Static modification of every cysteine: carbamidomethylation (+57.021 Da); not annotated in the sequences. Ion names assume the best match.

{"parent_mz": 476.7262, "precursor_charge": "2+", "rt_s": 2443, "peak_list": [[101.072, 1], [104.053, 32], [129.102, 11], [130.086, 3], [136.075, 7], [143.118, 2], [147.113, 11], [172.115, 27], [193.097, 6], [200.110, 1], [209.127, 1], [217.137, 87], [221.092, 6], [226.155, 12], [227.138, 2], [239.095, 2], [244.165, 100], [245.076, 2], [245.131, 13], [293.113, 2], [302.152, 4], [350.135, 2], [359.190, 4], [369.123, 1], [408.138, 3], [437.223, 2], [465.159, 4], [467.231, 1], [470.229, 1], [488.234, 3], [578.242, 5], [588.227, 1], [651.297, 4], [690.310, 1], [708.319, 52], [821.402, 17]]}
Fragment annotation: y1 147.113 | y2 244.165 | y3 359.190 | y4 488.234 | y5 651.297 | y6 708.319 | y7 821.402 | b2 245.131 | b3 302.152 | y1-H2O 129.102 | y1-NH3 130.086 | y2-H2O 226.155 | y2-NH3 227.138 | y4-H2O 470.229 | y6-H2O 690.310 | a2 217.137 | int(GY-CO) 193.097 | int(GY) 221.092 | int(ED) 245.076 | int(YE) 293.113 | int(GYE) 350.135 | int(YED) 408.138 | int(GYED) 465.159 | immonium M 104.053 | immonium Y 136.075
Interpretation: MLGYEDPK - 0.99
Error: +0.7 ppm
Backbone bonds with an ion: 7 of 7
Precursor neutral mass: 951.438 Da
Peptide ends: one end was not made by the enzyme

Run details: Sample from Marchantia polymorpha. Sample details: run type: fraction series; material: thallus with rhizoids; pooled conditions: Tak-1, Tak-2, Mpfer-1, Mpmri-1; extract: strong cation exchange fractionation; fraction: SCX fraction 5. Protease used: trypsin. The mass spectrometer used was Q Exactive Plus, with HCD as the fragmentation method.